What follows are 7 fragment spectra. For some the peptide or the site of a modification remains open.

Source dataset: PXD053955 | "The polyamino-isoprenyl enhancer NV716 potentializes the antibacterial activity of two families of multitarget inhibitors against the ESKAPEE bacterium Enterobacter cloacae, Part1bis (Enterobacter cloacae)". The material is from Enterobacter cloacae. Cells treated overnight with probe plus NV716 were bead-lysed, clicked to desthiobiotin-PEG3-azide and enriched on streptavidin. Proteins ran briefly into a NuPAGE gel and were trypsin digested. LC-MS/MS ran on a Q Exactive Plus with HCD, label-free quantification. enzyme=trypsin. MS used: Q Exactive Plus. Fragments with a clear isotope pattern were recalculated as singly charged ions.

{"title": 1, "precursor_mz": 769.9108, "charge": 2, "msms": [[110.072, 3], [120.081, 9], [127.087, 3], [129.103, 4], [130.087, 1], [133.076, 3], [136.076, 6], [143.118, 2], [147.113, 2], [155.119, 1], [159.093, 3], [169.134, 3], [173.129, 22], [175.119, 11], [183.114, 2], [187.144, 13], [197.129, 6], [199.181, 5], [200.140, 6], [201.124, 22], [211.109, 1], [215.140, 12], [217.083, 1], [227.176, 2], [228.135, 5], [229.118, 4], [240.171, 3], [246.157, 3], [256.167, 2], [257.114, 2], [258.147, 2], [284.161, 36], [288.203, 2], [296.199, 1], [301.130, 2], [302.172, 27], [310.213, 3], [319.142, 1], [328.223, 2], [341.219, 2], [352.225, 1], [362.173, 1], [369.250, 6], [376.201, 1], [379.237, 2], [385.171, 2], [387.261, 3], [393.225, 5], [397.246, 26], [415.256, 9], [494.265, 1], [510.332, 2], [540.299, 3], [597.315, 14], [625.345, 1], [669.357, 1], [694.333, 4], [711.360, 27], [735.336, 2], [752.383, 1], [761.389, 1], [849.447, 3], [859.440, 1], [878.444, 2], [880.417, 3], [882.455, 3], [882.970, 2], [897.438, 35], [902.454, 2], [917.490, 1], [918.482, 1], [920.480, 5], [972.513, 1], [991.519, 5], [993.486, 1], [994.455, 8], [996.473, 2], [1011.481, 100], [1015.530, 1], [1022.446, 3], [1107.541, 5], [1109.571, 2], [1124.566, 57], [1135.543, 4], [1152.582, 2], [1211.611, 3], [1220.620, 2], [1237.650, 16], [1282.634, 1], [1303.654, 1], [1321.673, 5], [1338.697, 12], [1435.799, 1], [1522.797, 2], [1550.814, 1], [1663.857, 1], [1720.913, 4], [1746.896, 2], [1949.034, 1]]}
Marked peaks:
m/z 1011.48: y8
m/z 1124.57: y9
m/z 284.16: b3-18
m/z 897.44: y7
m/z 302.17: b3
m/z 711.36: y6
m/z 397.25: b4-18
m/z 173.13: a2
m/z 201.12: b2
m/z 1237.65: y10
m/z 597.32: y5
m/z 187.14: LT-28 internal
m/z 215.14: LT internal
m/z 1338.70: y11
m/z 175.12: y1
m/z 120.08: imm F
m/z 415.26: b4
m/z 994.46: y8-17
m/z 200.14: IN-28 internal
m/z 197.13: LT-18 internal
m/z 1321.67: y11-17
m/z 199.18: LI-28 internal
m/z 1107.54: y9-17
m/z 228.14: IN internal
m/z 393.23: y3
m/z 694.33: y6-17
m/z 246.16: y2
m/z 159.09: imm W
m/z 387.26: a4
m/z 540.30: y4
m/z 310.21: LTL-18 internal
m/z 880.42: y7-17
m/z 227.18: LI internal
m/z 341.22: LIN internal
m/z 328.22: LTL internal
m/z 510.33: b5-18
m/z 183.11: b2-18
m/z 301.13: NW internal
m/z 1220.62: y10-17
m/z 376.20: y3-17
m/z 319.14: NGF internal
Leading candidate: SLTLINWNGFFAR - 0.99
Formula: C73H107N19O18
Theoretical neutral mass: 1537.8041 Da
Share of listed intensity explained: 81%
Precursor neutral mass: 1537.807 Da

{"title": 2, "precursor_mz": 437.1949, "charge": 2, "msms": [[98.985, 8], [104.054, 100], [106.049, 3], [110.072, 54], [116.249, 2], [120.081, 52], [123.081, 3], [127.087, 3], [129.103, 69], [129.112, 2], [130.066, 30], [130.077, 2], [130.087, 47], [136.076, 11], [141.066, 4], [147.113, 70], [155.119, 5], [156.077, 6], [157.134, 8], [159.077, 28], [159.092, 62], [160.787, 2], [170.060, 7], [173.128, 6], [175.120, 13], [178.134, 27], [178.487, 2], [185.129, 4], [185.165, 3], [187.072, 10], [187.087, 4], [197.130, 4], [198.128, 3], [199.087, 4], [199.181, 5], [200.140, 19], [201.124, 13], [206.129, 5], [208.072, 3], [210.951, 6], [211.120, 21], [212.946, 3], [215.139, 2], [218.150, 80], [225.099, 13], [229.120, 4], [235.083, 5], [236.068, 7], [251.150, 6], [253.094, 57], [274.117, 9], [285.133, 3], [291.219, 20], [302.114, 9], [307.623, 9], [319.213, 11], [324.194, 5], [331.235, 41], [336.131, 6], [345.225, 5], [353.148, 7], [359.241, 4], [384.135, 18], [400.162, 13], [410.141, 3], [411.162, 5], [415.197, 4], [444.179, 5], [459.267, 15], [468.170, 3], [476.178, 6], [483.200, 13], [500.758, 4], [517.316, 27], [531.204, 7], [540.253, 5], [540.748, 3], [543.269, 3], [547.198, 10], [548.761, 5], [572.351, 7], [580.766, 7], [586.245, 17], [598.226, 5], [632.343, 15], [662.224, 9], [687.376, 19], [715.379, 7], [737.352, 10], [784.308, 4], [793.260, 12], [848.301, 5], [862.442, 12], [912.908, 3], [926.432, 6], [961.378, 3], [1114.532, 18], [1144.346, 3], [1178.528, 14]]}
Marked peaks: no ion series assigned
Leading candidate: not identified
Precursor neutral mass: 872.375 Da

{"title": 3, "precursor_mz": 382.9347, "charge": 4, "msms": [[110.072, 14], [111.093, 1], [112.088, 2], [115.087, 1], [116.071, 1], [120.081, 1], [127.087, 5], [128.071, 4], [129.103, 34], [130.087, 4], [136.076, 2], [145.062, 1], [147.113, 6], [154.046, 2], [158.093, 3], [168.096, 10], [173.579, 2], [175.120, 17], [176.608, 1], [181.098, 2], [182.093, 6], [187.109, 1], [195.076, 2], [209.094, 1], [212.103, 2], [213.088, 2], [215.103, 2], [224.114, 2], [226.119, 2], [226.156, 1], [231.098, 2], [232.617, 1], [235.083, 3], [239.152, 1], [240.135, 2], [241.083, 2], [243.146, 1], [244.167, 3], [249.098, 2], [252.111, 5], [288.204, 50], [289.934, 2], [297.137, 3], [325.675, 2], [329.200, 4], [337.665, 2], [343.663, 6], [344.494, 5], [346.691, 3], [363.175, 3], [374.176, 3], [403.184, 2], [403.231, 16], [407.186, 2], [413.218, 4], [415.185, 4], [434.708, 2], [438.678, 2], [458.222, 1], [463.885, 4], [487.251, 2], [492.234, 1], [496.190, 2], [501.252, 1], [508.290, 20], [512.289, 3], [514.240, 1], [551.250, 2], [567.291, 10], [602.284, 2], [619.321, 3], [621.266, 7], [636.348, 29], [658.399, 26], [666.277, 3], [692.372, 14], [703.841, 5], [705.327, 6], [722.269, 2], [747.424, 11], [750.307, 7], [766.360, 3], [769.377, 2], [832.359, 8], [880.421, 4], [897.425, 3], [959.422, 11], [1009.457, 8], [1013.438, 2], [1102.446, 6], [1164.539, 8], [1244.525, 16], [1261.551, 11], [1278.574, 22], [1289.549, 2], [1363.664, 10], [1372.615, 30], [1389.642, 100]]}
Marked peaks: no ion series assigned
Leading candidate: no peptide assigned
Precursor neutral mass: 1527.710 Da

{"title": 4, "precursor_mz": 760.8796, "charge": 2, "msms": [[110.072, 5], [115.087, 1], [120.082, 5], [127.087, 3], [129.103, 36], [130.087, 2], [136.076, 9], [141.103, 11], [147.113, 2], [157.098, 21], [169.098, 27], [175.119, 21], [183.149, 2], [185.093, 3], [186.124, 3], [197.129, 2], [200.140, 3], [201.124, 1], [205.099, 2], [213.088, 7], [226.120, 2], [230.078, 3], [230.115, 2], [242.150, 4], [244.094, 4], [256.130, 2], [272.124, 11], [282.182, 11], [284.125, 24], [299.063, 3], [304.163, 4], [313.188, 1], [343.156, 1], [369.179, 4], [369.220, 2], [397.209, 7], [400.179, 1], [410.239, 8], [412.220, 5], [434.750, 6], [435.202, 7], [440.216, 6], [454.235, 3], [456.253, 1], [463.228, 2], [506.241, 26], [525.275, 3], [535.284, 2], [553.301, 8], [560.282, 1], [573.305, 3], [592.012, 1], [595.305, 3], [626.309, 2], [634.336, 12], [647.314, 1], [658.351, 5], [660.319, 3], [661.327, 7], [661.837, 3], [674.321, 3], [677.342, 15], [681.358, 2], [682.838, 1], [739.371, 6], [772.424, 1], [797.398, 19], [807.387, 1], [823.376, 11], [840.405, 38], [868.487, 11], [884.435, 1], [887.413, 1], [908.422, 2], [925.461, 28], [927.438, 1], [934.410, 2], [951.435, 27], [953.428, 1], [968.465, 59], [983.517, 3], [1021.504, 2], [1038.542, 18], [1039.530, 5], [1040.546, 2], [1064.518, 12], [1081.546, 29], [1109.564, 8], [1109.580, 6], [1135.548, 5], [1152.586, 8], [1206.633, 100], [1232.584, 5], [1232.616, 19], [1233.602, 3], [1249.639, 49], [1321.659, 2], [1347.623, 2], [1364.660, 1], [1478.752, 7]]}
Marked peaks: no ion series assigned
Leading candidate: unassigned
Precursor neutral mass: 1519.745 Da

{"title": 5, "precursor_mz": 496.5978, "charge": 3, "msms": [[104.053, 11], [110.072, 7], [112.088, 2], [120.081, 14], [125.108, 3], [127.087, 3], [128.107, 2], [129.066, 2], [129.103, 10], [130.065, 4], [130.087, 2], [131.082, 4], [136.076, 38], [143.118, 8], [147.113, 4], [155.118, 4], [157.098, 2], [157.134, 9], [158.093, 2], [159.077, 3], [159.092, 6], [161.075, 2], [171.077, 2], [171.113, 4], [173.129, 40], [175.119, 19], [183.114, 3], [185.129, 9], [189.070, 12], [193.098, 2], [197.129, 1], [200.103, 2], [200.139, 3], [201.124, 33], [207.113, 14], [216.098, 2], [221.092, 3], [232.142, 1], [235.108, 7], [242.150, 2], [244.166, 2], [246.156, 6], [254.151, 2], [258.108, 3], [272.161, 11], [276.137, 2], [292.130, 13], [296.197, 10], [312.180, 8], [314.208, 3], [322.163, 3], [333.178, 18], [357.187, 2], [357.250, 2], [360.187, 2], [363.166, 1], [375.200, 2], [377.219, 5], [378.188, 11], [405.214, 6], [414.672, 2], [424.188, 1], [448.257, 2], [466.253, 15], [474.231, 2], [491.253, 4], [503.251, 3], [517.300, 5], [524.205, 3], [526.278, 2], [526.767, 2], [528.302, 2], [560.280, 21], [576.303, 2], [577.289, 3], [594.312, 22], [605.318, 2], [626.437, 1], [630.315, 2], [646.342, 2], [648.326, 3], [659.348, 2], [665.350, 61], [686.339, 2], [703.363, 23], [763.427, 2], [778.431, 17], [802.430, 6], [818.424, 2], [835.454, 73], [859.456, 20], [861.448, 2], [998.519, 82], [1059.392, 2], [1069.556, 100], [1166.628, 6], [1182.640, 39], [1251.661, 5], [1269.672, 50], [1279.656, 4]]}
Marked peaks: no ion series assigned
Leading candidate: not identified
Precursor neutral mass: 1486.772 Da

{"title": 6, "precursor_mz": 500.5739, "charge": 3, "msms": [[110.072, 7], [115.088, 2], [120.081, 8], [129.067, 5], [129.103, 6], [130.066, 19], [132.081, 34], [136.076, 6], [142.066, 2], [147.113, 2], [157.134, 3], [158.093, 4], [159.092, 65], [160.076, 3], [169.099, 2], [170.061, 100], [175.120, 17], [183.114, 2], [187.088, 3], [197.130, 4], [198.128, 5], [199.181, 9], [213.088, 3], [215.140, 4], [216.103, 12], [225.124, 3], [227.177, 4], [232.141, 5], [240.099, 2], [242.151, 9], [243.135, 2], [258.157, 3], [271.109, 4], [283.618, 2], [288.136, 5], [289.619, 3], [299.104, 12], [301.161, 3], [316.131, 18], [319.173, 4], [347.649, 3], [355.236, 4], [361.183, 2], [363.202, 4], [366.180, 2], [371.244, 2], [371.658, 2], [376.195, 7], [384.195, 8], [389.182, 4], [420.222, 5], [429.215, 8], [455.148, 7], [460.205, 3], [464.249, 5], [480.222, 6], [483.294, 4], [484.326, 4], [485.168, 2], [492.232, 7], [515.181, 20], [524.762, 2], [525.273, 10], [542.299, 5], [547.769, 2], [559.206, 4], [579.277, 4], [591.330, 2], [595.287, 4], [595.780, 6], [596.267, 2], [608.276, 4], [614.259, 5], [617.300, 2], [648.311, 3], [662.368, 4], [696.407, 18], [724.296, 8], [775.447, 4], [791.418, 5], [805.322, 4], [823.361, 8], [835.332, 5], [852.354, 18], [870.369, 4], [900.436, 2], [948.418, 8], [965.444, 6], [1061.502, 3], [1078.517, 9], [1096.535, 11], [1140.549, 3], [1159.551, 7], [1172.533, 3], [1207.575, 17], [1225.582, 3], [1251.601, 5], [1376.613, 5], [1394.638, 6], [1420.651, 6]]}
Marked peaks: no ion series assigned
Leading candidate: none found
Precursor neutral mass: 1498.700 Da

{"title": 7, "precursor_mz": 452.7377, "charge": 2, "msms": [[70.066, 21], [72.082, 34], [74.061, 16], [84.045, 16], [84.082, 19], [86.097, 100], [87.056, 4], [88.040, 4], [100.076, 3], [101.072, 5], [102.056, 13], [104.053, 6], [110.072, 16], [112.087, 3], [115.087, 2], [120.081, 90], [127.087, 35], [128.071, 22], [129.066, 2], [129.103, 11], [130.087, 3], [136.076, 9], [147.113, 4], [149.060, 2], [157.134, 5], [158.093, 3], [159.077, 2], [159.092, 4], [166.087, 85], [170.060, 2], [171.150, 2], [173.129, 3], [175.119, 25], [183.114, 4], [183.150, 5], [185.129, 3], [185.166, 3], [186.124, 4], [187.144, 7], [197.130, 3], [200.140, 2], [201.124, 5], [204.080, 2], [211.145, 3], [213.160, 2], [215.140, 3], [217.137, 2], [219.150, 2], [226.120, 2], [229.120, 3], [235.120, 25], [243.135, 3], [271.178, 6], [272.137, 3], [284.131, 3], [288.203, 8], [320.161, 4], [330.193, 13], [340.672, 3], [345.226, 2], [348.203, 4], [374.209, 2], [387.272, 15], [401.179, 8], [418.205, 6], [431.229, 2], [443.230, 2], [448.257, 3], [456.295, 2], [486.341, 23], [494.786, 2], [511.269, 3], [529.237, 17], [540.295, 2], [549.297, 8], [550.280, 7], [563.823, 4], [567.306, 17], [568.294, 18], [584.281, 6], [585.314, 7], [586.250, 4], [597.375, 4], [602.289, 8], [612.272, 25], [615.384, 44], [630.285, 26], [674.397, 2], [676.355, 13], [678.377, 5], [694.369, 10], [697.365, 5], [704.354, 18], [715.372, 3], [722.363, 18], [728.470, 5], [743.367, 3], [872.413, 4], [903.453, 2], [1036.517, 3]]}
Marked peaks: no ion series assigned
Leading candidate: no peptide assigned
Precursor neutral mass: 903.461 Da